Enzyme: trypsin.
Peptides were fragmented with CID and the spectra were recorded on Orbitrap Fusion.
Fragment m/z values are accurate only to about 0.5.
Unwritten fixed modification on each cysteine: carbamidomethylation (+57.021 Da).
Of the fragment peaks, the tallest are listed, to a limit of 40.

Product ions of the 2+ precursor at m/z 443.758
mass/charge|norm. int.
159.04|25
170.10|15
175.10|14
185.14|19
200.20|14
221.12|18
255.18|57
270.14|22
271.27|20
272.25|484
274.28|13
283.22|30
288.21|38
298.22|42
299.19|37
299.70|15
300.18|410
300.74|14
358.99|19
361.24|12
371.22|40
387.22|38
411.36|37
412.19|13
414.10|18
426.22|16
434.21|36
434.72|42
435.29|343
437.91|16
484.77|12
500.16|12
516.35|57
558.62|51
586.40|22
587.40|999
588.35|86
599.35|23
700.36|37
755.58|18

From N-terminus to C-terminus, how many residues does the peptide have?
Length: 7 residues.

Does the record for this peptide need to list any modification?
No, none to report.

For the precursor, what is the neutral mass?
It comes to 885.501 Da, via (m/z − 1.00728) × 2.

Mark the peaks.
288.21 y2+ | 387.22 y3+ | 516.35 y4+ | 587.40 y5+ | 700.36 y6+ | 300.18 b2+ | 371.22 b3+ | 599.35 b5+ | 270.14 y2-H2O+ | 272.25 a2+ | 434.72 prec-H2O++ | 588.35 y5+ isotope

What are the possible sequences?
- WIAEVLR, 0.99

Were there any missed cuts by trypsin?
No, none.

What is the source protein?
6-phosphofructo-2-kinase domain-containing protein (AB1Y20_020485, A0AB34JXP8), residues 220 to 226.

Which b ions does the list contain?
b2, b3 and b5.